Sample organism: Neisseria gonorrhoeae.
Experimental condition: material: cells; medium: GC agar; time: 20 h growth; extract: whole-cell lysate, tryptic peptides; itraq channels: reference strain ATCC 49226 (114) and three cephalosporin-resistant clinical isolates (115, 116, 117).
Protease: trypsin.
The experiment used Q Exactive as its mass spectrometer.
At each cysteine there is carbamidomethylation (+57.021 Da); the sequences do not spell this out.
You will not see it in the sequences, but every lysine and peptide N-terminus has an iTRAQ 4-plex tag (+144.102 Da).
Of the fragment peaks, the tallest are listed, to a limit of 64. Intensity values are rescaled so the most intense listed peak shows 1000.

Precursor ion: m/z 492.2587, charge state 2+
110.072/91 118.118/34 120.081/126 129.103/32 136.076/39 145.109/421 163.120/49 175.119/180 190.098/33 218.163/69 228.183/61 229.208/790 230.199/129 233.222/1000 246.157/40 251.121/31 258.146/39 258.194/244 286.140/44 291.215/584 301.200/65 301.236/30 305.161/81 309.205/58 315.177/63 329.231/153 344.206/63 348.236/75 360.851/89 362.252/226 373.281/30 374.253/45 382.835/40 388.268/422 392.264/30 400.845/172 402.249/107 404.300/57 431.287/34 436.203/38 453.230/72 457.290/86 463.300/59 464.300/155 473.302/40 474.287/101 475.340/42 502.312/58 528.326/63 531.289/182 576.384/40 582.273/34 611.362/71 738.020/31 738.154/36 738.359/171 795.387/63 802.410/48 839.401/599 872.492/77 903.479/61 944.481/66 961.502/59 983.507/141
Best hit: unidentified
Observed mass: 982.503 Da